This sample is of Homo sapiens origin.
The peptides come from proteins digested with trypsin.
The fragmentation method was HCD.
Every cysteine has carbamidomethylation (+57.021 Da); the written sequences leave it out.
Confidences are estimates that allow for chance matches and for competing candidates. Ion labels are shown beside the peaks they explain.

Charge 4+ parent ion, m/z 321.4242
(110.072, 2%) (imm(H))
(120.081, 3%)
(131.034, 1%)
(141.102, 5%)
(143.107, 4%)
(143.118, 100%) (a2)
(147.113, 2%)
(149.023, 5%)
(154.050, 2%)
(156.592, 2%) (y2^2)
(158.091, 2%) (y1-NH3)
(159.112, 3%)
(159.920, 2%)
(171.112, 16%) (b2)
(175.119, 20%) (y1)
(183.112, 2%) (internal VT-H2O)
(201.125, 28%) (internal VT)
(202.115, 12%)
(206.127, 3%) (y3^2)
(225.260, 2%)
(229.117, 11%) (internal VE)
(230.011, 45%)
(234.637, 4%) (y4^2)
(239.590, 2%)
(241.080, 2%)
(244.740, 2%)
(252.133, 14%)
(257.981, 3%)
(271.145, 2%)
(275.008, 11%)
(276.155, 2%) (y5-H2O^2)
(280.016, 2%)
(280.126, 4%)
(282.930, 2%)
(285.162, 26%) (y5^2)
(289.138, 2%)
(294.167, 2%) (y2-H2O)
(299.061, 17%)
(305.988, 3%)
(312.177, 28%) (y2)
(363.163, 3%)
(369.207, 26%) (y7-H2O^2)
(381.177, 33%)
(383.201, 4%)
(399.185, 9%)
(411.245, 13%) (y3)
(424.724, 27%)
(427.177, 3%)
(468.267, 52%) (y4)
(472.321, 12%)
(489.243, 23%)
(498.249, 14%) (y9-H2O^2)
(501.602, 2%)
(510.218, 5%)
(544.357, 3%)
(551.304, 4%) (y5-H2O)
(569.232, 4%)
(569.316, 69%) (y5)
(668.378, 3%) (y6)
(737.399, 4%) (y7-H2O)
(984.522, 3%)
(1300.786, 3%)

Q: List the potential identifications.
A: GIVEESVTGVHR (0.99)

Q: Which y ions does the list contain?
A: y1, y2, y3, y4, y5 and y6.

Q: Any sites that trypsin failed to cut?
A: Zero.